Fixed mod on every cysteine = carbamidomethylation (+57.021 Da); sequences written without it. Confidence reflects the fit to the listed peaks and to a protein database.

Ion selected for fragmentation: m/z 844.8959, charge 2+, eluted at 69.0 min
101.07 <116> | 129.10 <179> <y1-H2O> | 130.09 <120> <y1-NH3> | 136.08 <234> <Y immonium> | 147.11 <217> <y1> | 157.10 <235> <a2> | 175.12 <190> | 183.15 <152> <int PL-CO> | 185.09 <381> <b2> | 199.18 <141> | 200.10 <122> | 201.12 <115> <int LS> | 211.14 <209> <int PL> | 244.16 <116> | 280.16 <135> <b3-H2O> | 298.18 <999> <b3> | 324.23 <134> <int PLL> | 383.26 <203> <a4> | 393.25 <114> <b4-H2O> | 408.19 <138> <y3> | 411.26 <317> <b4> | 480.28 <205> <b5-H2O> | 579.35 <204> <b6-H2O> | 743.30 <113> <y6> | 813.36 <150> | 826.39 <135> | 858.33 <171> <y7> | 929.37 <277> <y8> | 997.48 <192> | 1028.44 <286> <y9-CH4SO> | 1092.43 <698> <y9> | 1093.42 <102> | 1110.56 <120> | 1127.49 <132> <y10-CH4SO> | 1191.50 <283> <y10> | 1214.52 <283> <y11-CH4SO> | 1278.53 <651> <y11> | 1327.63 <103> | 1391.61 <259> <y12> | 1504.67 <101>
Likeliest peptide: SPLLSVYADM(ox)STTCK (firm)
Precursor error: -1.5 ppm; Matched intensity: 82%; Bond coverage: 10 of 14; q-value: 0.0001; Precursor neutral mass: 1687.777 Da

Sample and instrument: The sample under study is from Marchantia polymorpha. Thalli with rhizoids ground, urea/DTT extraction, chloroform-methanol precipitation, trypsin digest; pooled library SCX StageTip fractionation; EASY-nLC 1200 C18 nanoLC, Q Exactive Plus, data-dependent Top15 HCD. Sample details: run type: fraction series; material: thallus with rhizoids; pooled conditions: Tak-1, Tak-2, Mpfer-1, Mpmri-1; extract: strong cation exchange fractionation; fraction: SCX fraction 5. Digestion: trypsin. Measured on Q Exactive Plus (HCD).